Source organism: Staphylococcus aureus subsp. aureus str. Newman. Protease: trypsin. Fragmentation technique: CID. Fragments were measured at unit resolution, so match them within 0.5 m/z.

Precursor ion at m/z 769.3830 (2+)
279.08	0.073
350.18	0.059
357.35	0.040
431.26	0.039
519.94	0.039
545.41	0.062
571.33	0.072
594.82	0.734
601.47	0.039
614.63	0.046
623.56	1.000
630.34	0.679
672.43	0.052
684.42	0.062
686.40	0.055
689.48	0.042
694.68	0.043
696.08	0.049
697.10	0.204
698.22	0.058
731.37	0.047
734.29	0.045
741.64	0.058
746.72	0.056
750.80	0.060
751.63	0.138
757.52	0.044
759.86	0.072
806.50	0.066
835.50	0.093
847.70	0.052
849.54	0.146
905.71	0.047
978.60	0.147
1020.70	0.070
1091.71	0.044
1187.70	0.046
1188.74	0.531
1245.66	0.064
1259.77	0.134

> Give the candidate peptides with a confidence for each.
FMAPLEYDTITAR[Label:13C(6)15N(4)]
Probability: 0.99

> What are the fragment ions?
y10^2 at 594.82; y11^2 at 630.34; y10 at 1188.74; y8 at 978.60; y7 at 849.54; y11 at 1259.77; b7-NH3 at 835.50; b2 at 279.08; y5 at 571.33; b3 at 350.18; y6 at 686.40; y12^2 at 696.08; y9 at 1091.71; b6 at 689.48; y3 at 357.35

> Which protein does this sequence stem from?
Uncharacterized protein (NWMN_1187, A0A0H3KCG1), residues 28 to 40.

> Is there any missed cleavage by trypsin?
No missed cleavages.

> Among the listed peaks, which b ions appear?
b2, b3 and b6.

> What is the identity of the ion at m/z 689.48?
The ion b6 gives the peak at m/z 689.48; it corresponds to the first 6 residues (FMAPLE), charge 1+.